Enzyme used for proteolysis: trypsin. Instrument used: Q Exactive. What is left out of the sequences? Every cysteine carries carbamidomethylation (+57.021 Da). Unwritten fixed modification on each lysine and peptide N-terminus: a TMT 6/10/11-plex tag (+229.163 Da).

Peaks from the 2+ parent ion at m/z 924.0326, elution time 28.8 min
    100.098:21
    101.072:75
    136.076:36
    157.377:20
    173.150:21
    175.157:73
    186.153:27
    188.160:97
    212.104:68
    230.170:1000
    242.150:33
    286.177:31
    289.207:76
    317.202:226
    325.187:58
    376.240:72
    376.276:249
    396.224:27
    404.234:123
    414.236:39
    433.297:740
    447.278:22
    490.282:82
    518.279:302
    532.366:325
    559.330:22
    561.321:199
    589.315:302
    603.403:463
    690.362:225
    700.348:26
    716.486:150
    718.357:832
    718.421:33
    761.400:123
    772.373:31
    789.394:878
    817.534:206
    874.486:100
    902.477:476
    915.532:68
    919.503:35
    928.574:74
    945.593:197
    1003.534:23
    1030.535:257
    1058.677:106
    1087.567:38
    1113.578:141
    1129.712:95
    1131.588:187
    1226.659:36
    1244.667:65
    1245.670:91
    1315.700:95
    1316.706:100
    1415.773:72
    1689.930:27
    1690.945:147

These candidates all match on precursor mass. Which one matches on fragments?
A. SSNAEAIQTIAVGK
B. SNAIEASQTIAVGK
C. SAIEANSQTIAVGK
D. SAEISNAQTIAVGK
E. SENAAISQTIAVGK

Selected: A, SSNAEAIQTIAVGK. b and y ion matches: 20 for A, 13 for B, 13 for C, 13 for D and 13 for E.

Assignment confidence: confident, 99%
Labelled peaks: 230.170 -> cleaved tag, 789.394 -> b6, 718.357 -> b5, 433.297 -> y2, 902.477 -> b7, 603.403 -> y4, 532.366 -> y3, 518.279 -> b3, 589.315 -> b4, 1030.535 -> b8, 376.276 -> y1, 317.202 -> b1, 690.362 -> a5, 817.534 -> y6, 561.321 -> a4, 945.593 -> y7, 1131.588 -> b9, 716.486 -> y5, 1113.578 -> b9-18, 761.400 -> a6, 404.234 -> b2, 1058.677 -> y8, 1316.706 -> b11 M+1, 874.486 -> a7, 1315.700 -> b11, 1129.712 -> y9, 1245.670 -> b10 M+1, 490.282 -> a3, 289.207 -> a1, 101.072 -> imm(Q), 928.574 -> y7-17, 376.240 -> a2, 1244.667 -> b10, 414.236 -> internal-AIQT, 1226.659 -> b10-18, 242.150 -> internal-IQ, 772.373 -> b6-17, 286.177 -> internal-TIA, 700.348 -> b5-18